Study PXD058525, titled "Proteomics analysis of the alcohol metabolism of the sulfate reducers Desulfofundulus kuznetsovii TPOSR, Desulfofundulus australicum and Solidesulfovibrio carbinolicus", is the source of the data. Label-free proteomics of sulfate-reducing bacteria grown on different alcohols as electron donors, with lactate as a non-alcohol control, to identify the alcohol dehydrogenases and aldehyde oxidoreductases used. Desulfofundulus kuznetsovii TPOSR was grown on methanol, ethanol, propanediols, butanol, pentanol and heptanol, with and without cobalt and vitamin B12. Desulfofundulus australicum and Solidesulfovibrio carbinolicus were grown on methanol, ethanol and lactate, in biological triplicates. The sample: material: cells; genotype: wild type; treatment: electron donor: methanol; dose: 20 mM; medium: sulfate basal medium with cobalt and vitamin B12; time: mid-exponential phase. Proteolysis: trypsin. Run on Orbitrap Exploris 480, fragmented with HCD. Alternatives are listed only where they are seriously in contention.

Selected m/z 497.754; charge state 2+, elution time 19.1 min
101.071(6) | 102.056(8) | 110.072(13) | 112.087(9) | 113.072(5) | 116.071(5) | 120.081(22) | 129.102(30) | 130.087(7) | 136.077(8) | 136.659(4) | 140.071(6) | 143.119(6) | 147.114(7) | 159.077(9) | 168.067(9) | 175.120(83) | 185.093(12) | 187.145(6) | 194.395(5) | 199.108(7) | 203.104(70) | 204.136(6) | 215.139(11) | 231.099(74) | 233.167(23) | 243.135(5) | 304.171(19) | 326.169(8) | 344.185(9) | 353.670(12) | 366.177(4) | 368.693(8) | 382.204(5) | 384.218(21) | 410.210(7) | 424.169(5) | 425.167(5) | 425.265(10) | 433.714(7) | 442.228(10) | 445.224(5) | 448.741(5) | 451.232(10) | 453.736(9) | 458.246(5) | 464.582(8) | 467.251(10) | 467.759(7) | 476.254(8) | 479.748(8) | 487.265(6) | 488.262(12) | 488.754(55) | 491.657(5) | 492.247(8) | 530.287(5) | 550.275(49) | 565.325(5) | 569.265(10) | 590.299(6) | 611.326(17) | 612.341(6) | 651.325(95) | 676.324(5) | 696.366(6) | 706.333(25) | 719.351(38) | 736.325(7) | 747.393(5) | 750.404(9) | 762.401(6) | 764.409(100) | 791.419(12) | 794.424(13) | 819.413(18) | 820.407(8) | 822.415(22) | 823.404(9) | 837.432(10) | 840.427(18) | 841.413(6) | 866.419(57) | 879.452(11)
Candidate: TELTGNFGR
Est. probability: 95%
Modifications: none
Formula: C42H67N13O15
Calculated mass: 993.4880 Da
Backbone bonds with an ion: 4 of 8
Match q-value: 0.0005
Source protein: Phosphodiesterase (C3Y92_16880, A0A4P6HPW8)
Protein positions: 385-393
Measured neutral mass: 993.493 Da
Stretches of unproven order: T1-E2, G5-G8
Marked peaks:
immonium E	102.056
immonium R-NH3	112.087
immonium F	120.081
TG internal	159.077
y1+	175.120
LT-CO internal	187.145
a2+	203.104
LT internal	215.139
b2+	231.099
EL internal	243.135
y6++	326.169
b3+	344.185
prec-H2O++	488.754
y5+	550.275
y6+	651.325
y7-NH3+	747.393
y7+	764.409